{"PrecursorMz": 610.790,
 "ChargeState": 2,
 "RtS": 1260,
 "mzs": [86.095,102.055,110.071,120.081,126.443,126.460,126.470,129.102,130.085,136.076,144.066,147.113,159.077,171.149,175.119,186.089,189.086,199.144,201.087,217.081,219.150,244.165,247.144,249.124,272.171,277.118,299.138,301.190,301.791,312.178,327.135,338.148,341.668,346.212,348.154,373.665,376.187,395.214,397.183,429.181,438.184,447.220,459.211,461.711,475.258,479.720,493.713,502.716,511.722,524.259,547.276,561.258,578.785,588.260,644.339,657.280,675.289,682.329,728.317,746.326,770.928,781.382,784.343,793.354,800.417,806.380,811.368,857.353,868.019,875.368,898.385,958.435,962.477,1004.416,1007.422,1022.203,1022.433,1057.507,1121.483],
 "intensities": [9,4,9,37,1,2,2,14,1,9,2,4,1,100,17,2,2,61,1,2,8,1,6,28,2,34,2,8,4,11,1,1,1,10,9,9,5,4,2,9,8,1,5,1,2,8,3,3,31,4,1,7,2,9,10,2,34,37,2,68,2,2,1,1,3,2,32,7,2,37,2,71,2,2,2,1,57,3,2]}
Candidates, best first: {"VVFEASEM[Oxidation]HR": "99%"}
Modified residues: oxidation on M8
Calculated monoisotopic mass: 1219.5656 Da
Matched intensity: 88%
Backbone bonds with an ion: 9 of 9
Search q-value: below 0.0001
Protein match: Uncharacterized protein (SMACR_03183, A0A8S8ZYU0)
Species: Sordaria macrospora
Observed mass: 1219.565 Da
Order not fixed by the main ion series: none
Peaks accounted for: 175.119 [y1 +R]; 312.178 [y2 +H]; 459.211 [y3 +M[Oxidation]]; 588.260 [y4 +E]; 675.289 [y5 +S]; 338.148 [y5^2+]; 746.326 [y6 +A]; 373.665 [y6^2+]; 875.368 [y7 +E]; 438.184 [y7^2+]; 1022.433 [y8 +F]; 511.722 [y8^2+]; 561.258 [y9^2+ +V]; 199.144 [b2 +VV]; 346.212 [b3 +F]; 475.258 [b4 +E]; 395.214 [y3-64]; 524.259 [y4-64]; 657.280 [y5-18]; 682.329 [y6-64]; 728.317 [y6-18]; 341.668 [y6-64^2+]; 811.368 [y7-64]; 857.353 [y7-18]; 429.181 [y7-18^2+]; 958.435 [y8-64]; 1004.416 [y8-18]; 479.720 [y8-64^2+]; 502.716 [y8-18^2+]; 1057.507 [y9-64]; 171.149 [a2]; 159.077 [internal AS]; 189.086 [internal SE-28]; 201.087 [internal EA]; 217.081 [internal SE]; 219.150 [internal VF-28]; 247.144 [internal VF]; 249.124 [internal FE-28]; 277.118 [internal FE]; 348.154 [internal FEA]; 376.187 [internal VFE]; 447.220 [internal VFEA]; 102.055 [Imm-E]; 110.071 [Imm-H]; 120.081 [Imm-F]

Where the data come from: This sample is of Sordaria macrospora origin. Conditions of this sample: strain: R19027 (wild type); genotype: wild type; genome: PRJNA391581; material: mycelium; time: 7 days; medium: BMM liquid medium; method: trypsin digestion, pH 8. Cleavage enzyme: trypsin.